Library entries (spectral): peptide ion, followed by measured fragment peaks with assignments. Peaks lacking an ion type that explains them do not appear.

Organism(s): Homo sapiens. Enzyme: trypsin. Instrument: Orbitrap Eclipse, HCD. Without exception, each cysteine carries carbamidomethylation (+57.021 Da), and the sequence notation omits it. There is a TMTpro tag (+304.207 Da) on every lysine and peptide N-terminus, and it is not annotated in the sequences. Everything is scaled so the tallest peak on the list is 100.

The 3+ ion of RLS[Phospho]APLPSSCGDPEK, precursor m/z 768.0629
231.161 (11) (b1(2+)), 305.213 (12) (tag ion), 322.213 (36) (b3-H3PO4(2+)), 333.085 (8) (int(CGD)), 339.210 (13) (y3(2+)), 357.732 (24) (b4-H3PO4(2+)), 406.258 (13) (b5-H3PO4(2+)), 451.319 (43) (y1), 461.315 (7) (b1), 462.800 (14) (b6-H3PO4(2+))
511.789 (12) (b6(2+)), 554.843 (6) (b8-H3PO4(2+)), 580.361 (15) (y2), 604.202 (12) (int(PSSCGD)), 640.807 (7) (y9(2+)), 643.420 (22) (b3-H3PO4), 677.414 (100) (y3), 714.457 (13) (b4-H3PO4), 735.403 (12) (precursor-H3PO4(3+)), 764.398 (29) (b12-H3PO4(2+))
792.441 (5) (y4), 849.464 (8) (y5), 924.593 (11) (b6-H3PO4), 1280.607 (11) (y9), 1527.788 (14) (b12-H3PO4)
ID confidence: 0.99

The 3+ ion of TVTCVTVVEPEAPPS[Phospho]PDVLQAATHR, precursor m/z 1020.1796
175.118 (31) (y1), 183.112 (11) (int(VT-H2O)), 199.107 (18) (int(EP-CO)), 201.123 (16) (int(VT)), 227.102 (46) (int(EP)), 298.139 (27) (int(PEA)), 312.177 (11) (y2), 362.110 (34) (int(PPS[Phospho])), 406.261 (44) (b1), 413.224 (15) (y3)
505.330 (55) (b2), 555.299 (33) (y5), 574.190 (15) (int(PPS[Phospho]PD)), 588.367 (24) (b3-H2O), 588.809 (23) (y11-H3PO4(2+)), 606.378 (73) (b3), 683.357 (33) (y6), 685.861 (39) (y13-H3PO4(2+)), 686.362 (41) (y13-H3PO4(2+) 13C), 734.850 (37) (y13(2+))
735.351 (38) (y13(2+) 13C), 738.413 (14) (a4), 766.408 (100) (b4), 796.440 (41) (y7), 837.480 (15) (a5), 865.476 (60) (b5), 895.509 (56) (y8), 948.512 (86) (b6-H2O), 966.523 (82) (b6), 1037.597 (12) (a7)
1047.579 (41) (b7-H2O), 1065.591 (46) (b7), 1107.587 (80) (y10), 1164.659 (39) (b8), 1176.608 (23) (y11-H3PO4), 1273.662 (41) (y12-H3PO4), 1274.665 (43) (y12-H3PO4 13C), 1293.701 (29) (b9), 1370.714 (27) (y13-H3PO4), 1667.844 (18) (y16-H3PO4)
1668.849 (29) (y16-H3PO4 13C)
ID confidence: 0.99

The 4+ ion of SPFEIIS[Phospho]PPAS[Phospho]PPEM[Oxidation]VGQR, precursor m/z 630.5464
120.081 (7) (F immonium), 175.119 (9) (y1), 199.107 (7) (int(PE-CO)), 227.102 (6) (int(PE)), 305.214 (7) (tag ion), 360.199 (19) (y3), 364.251 (6) (a1), 392.246 (94) (b1), 433.229 (7) (y8-CH4SO(2+)), 459.267 (14) (y4)
465.229 (10) (y8(2+)), 499.740 (6) (y9-H3PO4(2+)), 542.304 (15) (y5-CH4SO), 606.302 (10) (y5), 608.372 (13) (a3), 632.310 (13) (y12-H3PO4(2+)), 632.812 (15) (y12-H3PO4(2+) 13C), 636.367 (45) (b3), 671.346 (9) (y6-CH4SO), 735.344 (7) (y6)
737.414 (15) (a4), 765.409 (100) (b4), 768.398 (23) (y7-CH4SO), 832.397 (17) (y7), 865.451 (19) (y8-CH4SO), 878.493 (22) (b5), 929.449 (14) (y8), 1069.506 (7) (y10-H3PO4), 1070.509 (8) (y10-H3PO4 13C), 1166.559 (18) (y11-H3PO4)
1167.561 (19) (y11-H3PO4 13C)
ID confidence: 0.99

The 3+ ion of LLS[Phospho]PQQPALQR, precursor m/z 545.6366
141.102 (5) (int(PA-CO)), 169.097 (9) (int(PA)), 175.118 (16) (y1), 226.118 (7) (int(PQ)), 242.149 (4) (int(LQ)), 282.180 (4) (int(PAL)), 286.150 (9) (y2-NH3), 292.679 (10) (y5(2+)), 303.177 (6) (y2), 305.214 (10) (tag ion)
390.303 (15) (a1), 399.234 (4) (y3-NH3), 410.239 (4) (int(QPAL)), 416.260 (9) (y3), 418.298 (61) (b1), 487.297 (18) (y4), 531.382 (7) (b2), 567.323 (8) (y5-NH3), 584.350 (100) (y5), 600.403 (18) (b3-H3PO4)
695.384 (10) (y6-NH3), 697.455 (5) (b4-H3PO4), 712.408 (17) (y6), 823.439 (7) (y7-NH3), 825.513 (11) (b5-H3PO4), 840.465 (4) (y7), 841.468 (4) (y7 13C)
ID confidence: 0.99